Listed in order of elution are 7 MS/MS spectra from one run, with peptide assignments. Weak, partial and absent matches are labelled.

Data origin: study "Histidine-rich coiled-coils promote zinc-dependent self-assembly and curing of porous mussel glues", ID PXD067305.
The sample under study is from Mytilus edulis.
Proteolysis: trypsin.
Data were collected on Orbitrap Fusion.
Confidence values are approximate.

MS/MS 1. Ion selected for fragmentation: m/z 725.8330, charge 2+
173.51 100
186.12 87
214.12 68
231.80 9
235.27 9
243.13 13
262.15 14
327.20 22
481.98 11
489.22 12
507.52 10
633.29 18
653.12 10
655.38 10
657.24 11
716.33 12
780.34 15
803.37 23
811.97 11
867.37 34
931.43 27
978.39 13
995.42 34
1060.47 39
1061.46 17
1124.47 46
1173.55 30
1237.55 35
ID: NVIEQSM[Oxidation]NT[Formyl]QSR
Probability: 0.70
Alternative assignments: NVIEQSM[Oxidation]NTQS[Formyl]R, 0.15
Species: Mytilus edulis
Neutral mass: 1449.651 Da
Annotation (best match):
| m/z | ion |
|---|---|
| 186.12 | a2 |
| 214.12 | b2 |
| 243.13 | internal-IE |
| 262.15 | y2 |
| 327.20 | b3 |
| 489.22 | y8-H2O++ |
| 633.29 | y5 |
| 716.33 | y6-CH4SO |
| 780.34 | y6 |
| 803.37 | y7-CH4SO |
| 867.37 | y7 |
| 978.39 | y8-NH3 |
| 995.42 | y8 |
| 1060.47 | y9-CH4SO |
| 1061.46 | b9 |
| 1124.47 | y9 |
| 1173.55 | y10-CH4SO |
| 1237.55 | y10 |

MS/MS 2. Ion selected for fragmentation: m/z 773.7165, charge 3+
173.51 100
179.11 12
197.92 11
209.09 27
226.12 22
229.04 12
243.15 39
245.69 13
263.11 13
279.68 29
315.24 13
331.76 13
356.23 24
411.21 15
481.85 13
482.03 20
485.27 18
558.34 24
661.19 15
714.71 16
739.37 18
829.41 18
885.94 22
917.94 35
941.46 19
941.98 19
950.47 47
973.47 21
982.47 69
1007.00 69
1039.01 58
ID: NKLEIQNSSIQEDM[Oxidation]N[Deamidated]NLRR
Probability: 0.40
Alternative assignments: NKLEIQNSSIQ[Deamidated]EDM[Oxidation]NNLRR, 0.05
Neutral mass: 2318.128 Da
Annotation (best match):
| m/z | ion |
|---|---|
| 226.12 | b2-NH3 |
| 243.15 | b2 |
| 279.68 | y4++ |
| 356.23 | b3 |
| 558.34 | y4 |
| 885.94 | y15-CH4SO++ |
| 917.94 | y15++ |
| 950.47 | y16-CH4SO++ |
| 973.47 | y16-H2O++ |
| 982.47 | y16++ |
| 1007.00 | y17-CH4SO++ |
| 1039.01 | y17++ |

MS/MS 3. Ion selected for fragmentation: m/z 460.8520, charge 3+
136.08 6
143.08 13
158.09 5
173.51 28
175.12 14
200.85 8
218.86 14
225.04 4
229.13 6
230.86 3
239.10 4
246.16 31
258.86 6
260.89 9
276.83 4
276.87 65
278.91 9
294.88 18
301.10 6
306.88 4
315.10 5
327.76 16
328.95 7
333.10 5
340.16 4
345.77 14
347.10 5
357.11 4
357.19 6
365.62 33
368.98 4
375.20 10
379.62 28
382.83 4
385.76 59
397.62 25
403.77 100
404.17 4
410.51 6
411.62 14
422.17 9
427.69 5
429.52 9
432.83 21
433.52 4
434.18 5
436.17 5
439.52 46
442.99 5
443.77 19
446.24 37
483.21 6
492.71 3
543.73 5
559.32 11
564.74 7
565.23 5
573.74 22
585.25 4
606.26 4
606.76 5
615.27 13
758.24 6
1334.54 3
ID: SM[Oxidation]YEQELAEAR with a calcium ion in place of two protons (+37.947 Da) (unlocalised)
Probability: 0.90
Alternative assignments: nothing close
Neutral mass: 1379.534 Da
Annotation:
| m/z | ion |
|---|---|
| 136.08 | Y immonium |
| 158.09 | y1-NH3 |
| 175.12 | y1 |
| 229.13 | y2-NH3 |
| 246.16 | y2 |
| 357.19 | y3-H2O |
| 375.20 | y3 |
| 382.83 | y9+++ |
| 439.52 | precursor-CH4SO+++ |
| 446.24 | y4 |
| 483.21 | y8-H2O++ |
| 559.32 | y5 |
| 564.74 | y9-H2O++ |
| 565.23 | y9-NH3++ |
| 573.74 | y9++ |

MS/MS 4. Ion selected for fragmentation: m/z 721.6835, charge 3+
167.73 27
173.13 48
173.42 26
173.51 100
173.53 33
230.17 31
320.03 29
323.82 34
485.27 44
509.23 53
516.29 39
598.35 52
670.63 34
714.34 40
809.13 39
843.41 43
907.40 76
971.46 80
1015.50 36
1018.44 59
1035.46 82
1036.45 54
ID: NKLEIQN[Deamidated]SSIQEDM[Oxidation]NNLR
Probability: 0.75
Alternative assignments: NKLEIQ[Deamidated]NSSIQEDM[Oxidation]NNLR, 0.10
Neutral mass: 2162.029 Da
Annotation (best match):
| m/z | ion |
|---|---|
| 485.27 | b4 |
| 509.23 | y8-H2O++ |
| 516.29 | y4 |
| 598.35 | b5 |
| 907.40 | y7 |
| 971.46 | y8-CH4SO |
| 1015.50 | b9 |
| 1018.44 | y8-NH3 |
| 1035.46 | y8 |

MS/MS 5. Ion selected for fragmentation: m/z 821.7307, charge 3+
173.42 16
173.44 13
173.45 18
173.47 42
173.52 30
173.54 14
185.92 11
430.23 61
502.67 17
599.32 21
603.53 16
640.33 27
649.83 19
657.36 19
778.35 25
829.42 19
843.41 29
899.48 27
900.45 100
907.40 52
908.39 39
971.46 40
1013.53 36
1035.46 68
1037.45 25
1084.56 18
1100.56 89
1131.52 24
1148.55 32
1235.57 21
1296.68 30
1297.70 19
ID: DK[Carboxymethyl]NKLEIQNSSIQEDM[Oxidation]NNLR
Probability: 0.20
Alternative assignments: DKNK[Carboxymethyl]LEIQNSSIQEDM[Oxidation]NNLR, 0.20
Neutral mass: 2462.170 Da
Annotation (best match):
| m/z | ion |
|---|---|
| 599.32 | y5-CH4SO |
| 640.33 | b5-NH3 |
| 649.83 | b11-NH3++ |
| 657.36 | b5 |
| 778.35 | y6 |
| 843.41 | b14++ |
| 899.48 | b7 |
| 907.40 | y7 |
| 971.46 | y8-CH4SO |
| 1035.46 | y8 |
| 1131.52 | y9-NH3 |
| 1148.55 | y9 |
| 1235.57 | y10 |

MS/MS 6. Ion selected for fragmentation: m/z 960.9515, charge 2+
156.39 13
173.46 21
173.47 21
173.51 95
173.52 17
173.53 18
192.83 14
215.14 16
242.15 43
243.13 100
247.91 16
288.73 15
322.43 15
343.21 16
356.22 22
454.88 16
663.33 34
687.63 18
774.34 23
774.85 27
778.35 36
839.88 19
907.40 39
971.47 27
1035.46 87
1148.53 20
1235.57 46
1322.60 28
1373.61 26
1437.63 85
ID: LEIQN[Deamidated]SSIQEDM[Oxidation]NNLR
Probability: 0.90
Alternative assignments: nothing close
Modified residues: deamidation on N5 and oxidation on M12
Share of listed intensity explained: 64%
Neutral mass: 1919.888 Da
Order taken from the database: L1-E2, M12-R16
Annotation:
| m/z | ion |
|---|---|
| 215.14 | a2 |
| 242.15 | internal-IQ |
| 243.13 | b2 |
| 356.22 | b3 |
| 663.33 | y5 |
| 774.34 | y13-H2O++ |
| 774.85 | y13-NH3++ |
| 778.35 | y6 |
| 839.88 | y14++ |
| 907.40 | y7 |
| 1035.46 | y8 |
| 1148.53 | y9 |
| 1235.57 | y10 |
| 1322.60 | y11 |
| 1437.63 | y12 |

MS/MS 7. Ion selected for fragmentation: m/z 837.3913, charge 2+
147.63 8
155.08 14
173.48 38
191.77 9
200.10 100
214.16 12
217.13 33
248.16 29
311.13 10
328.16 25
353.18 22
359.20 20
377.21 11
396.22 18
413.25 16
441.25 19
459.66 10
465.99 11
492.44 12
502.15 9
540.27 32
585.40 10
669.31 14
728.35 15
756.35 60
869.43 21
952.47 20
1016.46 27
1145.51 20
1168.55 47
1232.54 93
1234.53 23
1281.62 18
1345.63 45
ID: GAAQLSEM[Oxidation]ISEYETK picked at isotope +1
Probability: 0.99
Alternative assignments: nothing close
Modified residues: oxidation on M8
Share of listed intensity explained: 74%
Species: Mytilus edulis
Neutral mass: 1672.768 Da (M+1 peak)
Order taken from the database: G1-A3, T14-K15
Annotation:
| m/z | ion |
|---|---|
| 200.10 | b3 |
| 248.16 | y2 |
| 311.13 | b4-NH3 |
| 328.16 | b4 |
| 359.20 | y3-H2O |
| 377.21 | y3 |
| 413.25 | a5 |
| 441.25 | b5 |
| 540.27 | y4 |
| 669.31 | y5 |
| 728.35 | y12-H2O++ |
| 756.35 | y6 |
| 869.43 | y7 |
| 952.47 | y8-CH4SO |
| 1016.46 | y8 |
| 1145.51 | y9 |
| 1168.55 | y10-CH4SO |
| 1232.54 | y10 |
| 1281.62 | y11-CH4SO |
| 1345.63 | y11 |